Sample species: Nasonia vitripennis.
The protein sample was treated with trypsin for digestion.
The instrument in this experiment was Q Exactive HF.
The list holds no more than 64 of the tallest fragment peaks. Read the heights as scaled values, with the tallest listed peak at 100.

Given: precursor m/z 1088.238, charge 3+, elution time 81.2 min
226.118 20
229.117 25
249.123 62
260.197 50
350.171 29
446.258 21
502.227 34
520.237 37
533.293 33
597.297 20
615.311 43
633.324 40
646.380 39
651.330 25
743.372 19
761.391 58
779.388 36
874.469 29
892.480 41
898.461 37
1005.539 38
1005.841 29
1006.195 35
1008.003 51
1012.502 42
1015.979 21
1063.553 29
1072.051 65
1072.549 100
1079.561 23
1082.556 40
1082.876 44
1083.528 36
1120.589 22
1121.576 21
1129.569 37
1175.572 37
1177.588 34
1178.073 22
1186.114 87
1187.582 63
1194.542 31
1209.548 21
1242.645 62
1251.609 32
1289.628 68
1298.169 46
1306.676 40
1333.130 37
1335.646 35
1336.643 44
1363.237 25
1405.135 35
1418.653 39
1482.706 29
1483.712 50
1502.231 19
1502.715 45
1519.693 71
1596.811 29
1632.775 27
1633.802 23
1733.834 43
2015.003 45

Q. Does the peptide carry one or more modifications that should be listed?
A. Modifications to report: none.

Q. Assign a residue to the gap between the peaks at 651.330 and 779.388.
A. Gap: 128.058 | Match: glutamine (Q) | Residue mass: 128.059

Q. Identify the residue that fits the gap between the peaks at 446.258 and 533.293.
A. The distance between the peaks is 87.035, which fits the residue mass of serine (S), 87.032.

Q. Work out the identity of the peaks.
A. 229.117 (int LD) | 249.123 (b2) | 260.197 (y2) | 350.171 (b3) | 446.258 (y4) | 520.237 (b5-H2O) | 533.293 (y5) | 633.324 (b6-H2O) | 646.380 (y6) | 651.330 (b6) | 761.391 (y7) | 779.388 (b7) | 874.469 (b8-H2O) | 892.480 (b8) | 898.461 (y8) | 1008.003 (y18^2) | 1012.502 (y9) | 1063.553 (y19-NH3^2) | 1072.051 (y19^2) | 1072.549 (y19^2 iso1) | 1082.556 (prec-NH3^3) | 1120.589 (b10) | 1129.569 (y20^2) | 1175.572 (y10) | 1177.588 (y21-NH3^2) | 1186.114 (y21^2) | 1242.645 (y22^2) | 1289.628 (y11) | 1298.169 (y23-NH3^2) | 1306.676 (y23^2) | 1363.237 (y24^2) | 1418.653 (y12) | 1502.231 (b27^2) | 1519.693 (y13) | 1632.775 (y14) | 1733.834 (y15) | 2015.003 (y18)

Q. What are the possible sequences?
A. TFTSTLQILDKPAITLTENYNHDLSGELK
Probability correct: 0.99

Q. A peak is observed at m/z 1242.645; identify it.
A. m/z 1242.645, ion y22^2, the last 22 residues (ILDKPAITLTENYNHDLSGELK), charge 2+.

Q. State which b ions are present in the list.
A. b2, b3, b6, b7, b8, b10 and b27.